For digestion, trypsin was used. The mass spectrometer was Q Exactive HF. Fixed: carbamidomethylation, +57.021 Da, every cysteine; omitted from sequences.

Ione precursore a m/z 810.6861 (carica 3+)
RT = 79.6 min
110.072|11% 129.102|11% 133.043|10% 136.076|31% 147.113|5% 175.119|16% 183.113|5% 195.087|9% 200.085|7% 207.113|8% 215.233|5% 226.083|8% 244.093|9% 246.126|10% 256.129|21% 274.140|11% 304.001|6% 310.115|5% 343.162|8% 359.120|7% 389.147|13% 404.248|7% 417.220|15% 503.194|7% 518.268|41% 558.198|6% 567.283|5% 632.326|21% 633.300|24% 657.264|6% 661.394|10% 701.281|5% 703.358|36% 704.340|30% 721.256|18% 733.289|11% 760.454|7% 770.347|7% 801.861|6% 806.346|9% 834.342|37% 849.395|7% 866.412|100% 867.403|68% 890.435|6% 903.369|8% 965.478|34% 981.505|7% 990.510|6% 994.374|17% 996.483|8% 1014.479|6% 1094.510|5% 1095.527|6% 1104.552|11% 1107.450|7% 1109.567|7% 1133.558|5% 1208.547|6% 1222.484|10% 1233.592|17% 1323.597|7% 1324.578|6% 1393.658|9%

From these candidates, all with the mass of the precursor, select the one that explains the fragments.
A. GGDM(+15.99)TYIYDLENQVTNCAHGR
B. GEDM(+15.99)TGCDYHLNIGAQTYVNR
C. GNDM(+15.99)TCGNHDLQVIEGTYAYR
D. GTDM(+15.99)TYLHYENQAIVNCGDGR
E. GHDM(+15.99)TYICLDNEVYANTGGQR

Answer: E, GHDM(+15.99)TYICLDNEVYANTGGQR.

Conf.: 0.99
Fragment annotation: 866.412 y8; 518.268 y5; 834.342 b7; 703.358 y7; 965.478 y9; 136.076 immonium Y; 721.256 b6; 994.374 b8; 175.119 y1; 417.220 y4; 389.147 internal-CLD; 110.072 immonium H; 733.289 b12^2; 133.043 immonium C(cam); 1222.484 b10; 195.087 b2; 244.093 internal-NE; 806.346 a7; 226.083 internal-NE-H2O; 343.162 internal-LDN; 503.194 internal-CLDN; 1107.450 b9; 770.347 b7-CH4SO; 359.120 internal-DNE; 1323.597 y12; 849.395 y8-NH3; 1208.547 y11; 558.198 b5; 657.264 b6-CH4SO; 1094.510 y10; 310.115 b3